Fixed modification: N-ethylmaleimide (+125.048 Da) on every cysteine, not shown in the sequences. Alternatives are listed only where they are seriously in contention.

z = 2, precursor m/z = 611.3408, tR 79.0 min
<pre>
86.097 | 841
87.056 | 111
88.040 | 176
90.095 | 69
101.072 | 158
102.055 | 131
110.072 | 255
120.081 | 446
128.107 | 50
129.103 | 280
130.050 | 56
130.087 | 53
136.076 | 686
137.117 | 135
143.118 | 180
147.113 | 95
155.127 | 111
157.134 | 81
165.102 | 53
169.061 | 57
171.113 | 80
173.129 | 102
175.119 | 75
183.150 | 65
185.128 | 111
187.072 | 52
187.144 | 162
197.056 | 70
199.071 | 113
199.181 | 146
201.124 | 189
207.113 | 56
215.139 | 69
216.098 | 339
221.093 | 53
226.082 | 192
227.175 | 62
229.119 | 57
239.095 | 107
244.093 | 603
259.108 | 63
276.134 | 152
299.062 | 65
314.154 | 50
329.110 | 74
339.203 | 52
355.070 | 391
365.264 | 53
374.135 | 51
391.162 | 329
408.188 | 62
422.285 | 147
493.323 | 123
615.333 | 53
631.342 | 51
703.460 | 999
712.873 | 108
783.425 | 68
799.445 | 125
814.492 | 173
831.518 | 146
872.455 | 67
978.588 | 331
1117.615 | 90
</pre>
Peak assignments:
* 86.097 = imm L/I
* 87.056 = a1
* 101.072 = imm Q
* 102.055 = imm E
* 120.081 = imm F
* 137.117 = y1-H2O
* 155.127 = y1
* 157.134 = int IA-CO
* 185.128 = int IA
* 216.098 = a2
* 226.082 = b2-H2O
* 244.093 = b2
* 276.134 = int FQ
* 339.203 = int QPI
* 365.264 = y3
* 374.135 = b3-NH3
* 391.162 = b3
* 422.285 = y4
* 493.323 = y5
* 703.460 = y7
* 814.492 = y8-NH3
* 831.518 = y8
* 978.588 = y9
Peptide candidates: {"NEFQPIAGPIK[+8.0142]": "99%"}
Mods: a heavy SILAC label on K11 | Elemental formula: C50[13C]6H88N12[15N]2O16 | Mass error: +2.1 ppm | Share of listed intensity explained: 55% | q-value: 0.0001 | Precursor neutral mass: 1220.667 Da | Residues the ladder does not order: N1-E2, P5-I6, P9-I10

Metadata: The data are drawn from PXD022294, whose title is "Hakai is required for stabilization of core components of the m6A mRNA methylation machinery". Organism: Drosophila melanogaster. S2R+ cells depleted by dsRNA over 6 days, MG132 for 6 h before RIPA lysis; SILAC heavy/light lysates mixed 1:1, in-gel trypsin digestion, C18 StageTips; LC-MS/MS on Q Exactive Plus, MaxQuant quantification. Sample details: strain: S2R+; material: cells; silac mix: Hakai knockdown (heavy) vs lacZ control knockdown (light), forward. Proteolysis was carried out with trypsin. Fragmentation: HCD; instrument: Q Exactive Plus.